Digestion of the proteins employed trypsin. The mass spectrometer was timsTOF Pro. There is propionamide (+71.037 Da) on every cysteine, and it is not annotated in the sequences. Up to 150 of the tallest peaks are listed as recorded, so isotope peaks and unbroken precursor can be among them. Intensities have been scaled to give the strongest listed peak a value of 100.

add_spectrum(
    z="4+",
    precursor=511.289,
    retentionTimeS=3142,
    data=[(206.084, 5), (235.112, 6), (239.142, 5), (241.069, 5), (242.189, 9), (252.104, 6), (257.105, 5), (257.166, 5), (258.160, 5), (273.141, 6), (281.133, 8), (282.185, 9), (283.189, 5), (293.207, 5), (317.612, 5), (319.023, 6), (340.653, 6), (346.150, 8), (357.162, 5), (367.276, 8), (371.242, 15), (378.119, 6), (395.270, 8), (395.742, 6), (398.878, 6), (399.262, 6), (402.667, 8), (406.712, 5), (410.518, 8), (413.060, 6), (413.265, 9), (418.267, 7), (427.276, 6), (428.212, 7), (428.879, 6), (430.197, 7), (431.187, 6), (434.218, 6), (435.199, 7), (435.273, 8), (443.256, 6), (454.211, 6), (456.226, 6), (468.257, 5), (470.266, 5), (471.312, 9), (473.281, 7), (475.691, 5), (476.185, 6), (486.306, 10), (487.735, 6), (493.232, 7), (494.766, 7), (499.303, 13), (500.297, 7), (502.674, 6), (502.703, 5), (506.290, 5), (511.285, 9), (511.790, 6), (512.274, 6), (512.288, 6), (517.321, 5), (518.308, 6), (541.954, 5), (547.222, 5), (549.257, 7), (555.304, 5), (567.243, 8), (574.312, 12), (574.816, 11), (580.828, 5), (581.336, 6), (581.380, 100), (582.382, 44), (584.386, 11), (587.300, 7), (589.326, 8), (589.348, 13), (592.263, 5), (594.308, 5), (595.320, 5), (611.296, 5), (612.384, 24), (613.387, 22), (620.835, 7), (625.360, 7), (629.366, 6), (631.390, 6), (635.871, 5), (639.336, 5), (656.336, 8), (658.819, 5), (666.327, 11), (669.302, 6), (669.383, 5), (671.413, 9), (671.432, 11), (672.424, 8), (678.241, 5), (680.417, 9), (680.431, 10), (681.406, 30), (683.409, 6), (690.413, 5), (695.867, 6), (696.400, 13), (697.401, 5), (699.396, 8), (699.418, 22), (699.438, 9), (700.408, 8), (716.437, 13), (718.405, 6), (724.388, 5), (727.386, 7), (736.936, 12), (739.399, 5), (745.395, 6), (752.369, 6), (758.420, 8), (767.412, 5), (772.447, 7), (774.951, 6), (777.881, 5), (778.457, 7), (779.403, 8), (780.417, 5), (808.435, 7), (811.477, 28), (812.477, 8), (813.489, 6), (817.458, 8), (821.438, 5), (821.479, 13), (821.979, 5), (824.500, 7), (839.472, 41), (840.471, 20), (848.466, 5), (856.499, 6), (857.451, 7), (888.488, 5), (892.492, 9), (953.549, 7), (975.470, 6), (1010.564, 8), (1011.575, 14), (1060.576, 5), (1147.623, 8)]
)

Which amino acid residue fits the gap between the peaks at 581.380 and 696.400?
gap=115.020; residue=aspartate (D); residue mass=115.027

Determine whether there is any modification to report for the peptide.
None.

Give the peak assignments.
ion	m/z
y3 +VPR	371.242
y5 +PL	581.380
y6 +D	696.400
y7 +K	824.500
y8 +E	953.549
y9 +G	1010.564
y10 +H	1147.623
y10 2+	574.312
y13 2+ +LIV	736.936
y14 2+ +A	772.447
b6-NH3	666.327
b7-NH3	779.403
p 4+	511.285
internal GEKD	430.197
internal CPAL	456.226
internal PALIVH	631.390
y10 2+ isotope	574.816
y5 isotope	582.382
y6 isotope	697.401

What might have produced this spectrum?
VQCPALIVHGEKDPLVPR
Confidence: almost certain

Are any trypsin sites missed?
1 skipped, after K12.

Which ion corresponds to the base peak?
m/z 581.380 is identified as y5, representing the last 5 residues (PLVPR), charge 1+.

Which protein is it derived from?
Serine hydrolase BPHL (BPHL, Q86WA6), residues 232 to 249.